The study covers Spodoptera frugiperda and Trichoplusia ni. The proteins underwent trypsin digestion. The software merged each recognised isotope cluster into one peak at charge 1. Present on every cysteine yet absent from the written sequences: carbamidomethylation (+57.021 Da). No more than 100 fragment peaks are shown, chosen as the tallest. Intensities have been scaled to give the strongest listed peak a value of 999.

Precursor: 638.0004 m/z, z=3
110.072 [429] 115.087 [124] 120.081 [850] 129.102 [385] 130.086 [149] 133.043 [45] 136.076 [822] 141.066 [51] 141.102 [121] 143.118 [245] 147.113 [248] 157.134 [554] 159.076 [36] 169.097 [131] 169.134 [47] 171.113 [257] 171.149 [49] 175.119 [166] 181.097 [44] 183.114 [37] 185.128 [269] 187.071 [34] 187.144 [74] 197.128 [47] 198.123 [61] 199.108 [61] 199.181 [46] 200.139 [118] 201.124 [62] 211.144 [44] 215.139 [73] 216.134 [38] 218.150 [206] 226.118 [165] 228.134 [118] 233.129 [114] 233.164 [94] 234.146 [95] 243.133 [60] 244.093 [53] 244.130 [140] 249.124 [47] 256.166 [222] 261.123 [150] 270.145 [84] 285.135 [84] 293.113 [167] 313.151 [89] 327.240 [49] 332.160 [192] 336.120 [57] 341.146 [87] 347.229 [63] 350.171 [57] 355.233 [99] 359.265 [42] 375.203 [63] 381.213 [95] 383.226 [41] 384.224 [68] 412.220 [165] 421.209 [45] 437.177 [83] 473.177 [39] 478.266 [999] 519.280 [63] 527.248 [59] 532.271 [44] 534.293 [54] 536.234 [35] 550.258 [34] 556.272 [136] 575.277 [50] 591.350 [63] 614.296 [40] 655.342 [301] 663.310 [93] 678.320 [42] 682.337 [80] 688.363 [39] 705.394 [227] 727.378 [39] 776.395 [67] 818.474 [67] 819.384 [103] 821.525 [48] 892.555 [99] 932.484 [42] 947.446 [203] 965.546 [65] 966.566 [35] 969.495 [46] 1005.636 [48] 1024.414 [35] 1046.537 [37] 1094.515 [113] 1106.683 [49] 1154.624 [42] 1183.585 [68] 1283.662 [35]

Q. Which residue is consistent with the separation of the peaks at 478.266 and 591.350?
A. The spacing of 113.084 matches leucine or isoleucine (L/I), whose residue mass is 113.084.

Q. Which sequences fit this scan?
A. KDPASGVYEFLNIPYAK
Reliability: 99%

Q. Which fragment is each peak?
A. 120.081 [immonium F]; 129.102 [y1-18]; 130.086 [y1-17]; 136.076 [immonium Y]; 141.066 [int(AS-18)]; 141.102 [int(PA-28)]; 147.113 [y1]; 159.076 [int(AS)]; 169.097 [int(PA)]; 200.139 [y2-18]; 201.124 [y2-17]; 211.144 [int(IP)]; 216.134 [a2]; 218.150 [y2]; 226.118 [b2-18]; 228.134 [int(LN)]; 233.129 [int(PY-28)]; 244.130 [b2]; 261.123 [int(PY)]; 293.113 [int(YE)]; 313.151 [int(PASG)]; 332.160 [int(PYA)]; 375.203 [int(FLN)]; 381.213 [y3]; 384.224 [a4]; 412.220 [b4]; 478.266 [y4]; 556.272 [b6]; 591.350 [y5]; 655.342 [b7]; 688.363 [y6-17]; 705.394 [y6]; 818.474 [y7]; 947.446 [b9]; 965.546 [y8]; 1094.515 [b10]

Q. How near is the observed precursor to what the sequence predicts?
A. The deviation from the calculated m/z of 637.9999 is +0.8 ppm.